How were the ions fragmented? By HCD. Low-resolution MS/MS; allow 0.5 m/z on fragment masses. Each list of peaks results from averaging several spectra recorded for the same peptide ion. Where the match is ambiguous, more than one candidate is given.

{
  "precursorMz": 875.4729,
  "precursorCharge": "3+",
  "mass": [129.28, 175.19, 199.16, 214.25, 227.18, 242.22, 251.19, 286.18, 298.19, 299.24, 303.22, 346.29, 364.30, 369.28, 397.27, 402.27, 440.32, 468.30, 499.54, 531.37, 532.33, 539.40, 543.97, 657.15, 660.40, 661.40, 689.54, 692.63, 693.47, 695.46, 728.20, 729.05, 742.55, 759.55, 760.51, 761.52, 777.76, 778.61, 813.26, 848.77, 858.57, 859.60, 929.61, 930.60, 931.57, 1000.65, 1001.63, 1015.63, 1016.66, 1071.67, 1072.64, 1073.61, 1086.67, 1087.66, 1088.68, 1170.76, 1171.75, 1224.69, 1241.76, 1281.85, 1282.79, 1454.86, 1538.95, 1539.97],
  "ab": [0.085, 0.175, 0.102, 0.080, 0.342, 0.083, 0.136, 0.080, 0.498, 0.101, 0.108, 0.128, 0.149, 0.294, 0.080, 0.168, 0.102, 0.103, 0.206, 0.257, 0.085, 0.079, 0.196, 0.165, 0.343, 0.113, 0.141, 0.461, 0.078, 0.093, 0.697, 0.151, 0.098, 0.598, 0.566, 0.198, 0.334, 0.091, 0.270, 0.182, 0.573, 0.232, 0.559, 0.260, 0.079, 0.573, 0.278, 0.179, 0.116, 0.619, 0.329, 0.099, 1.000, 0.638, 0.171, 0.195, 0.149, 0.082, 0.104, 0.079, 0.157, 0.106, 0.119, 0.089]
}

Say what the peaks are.
175.19 → y1
251.19 → b2
286.18 → y2-NH3
303.22 → y2
346.29 → b3-H2O
364.30 → b3
402.27 → y3
531.37 → y4
532.33 → y4 M+1
543.97 → b11++
657.15 → y13++ or b13++
660.40 → y5
661.40 → y5 M+1
689.54 → b6
692.63 → b14++
728.20 → b15++
742.55 → b7-H2O
759.55 → y6
777.76 → b16++
813.26 → b17++
848.77 → b18++
858.57 → y7
859.60 → y7 M+1
929.61 → y8
930.60 → y8 M+1
1000.65 → y9
1001.63 → y9 M+1
1015.63 → b10
1016.66 → b10 M+1
1071.67 → y10
1072.64 → y10 M+1
1086.67 → b11
1087.66 → b11 M+1
1170.76 → y11
1171.75 → y11 M+1
1224.69 → y12-NH3
1241.76 → y12
1454.86 → b15
1538.95 → y15
1539.97 → y15 M+1

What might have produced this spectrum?
1. HLLPLDAPSAAPEAAVAAAVVEEVQR	confident, 99%

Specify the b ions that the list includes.
b2, b3, b6, b10, b11, b14, b15, b16, b17 and b18.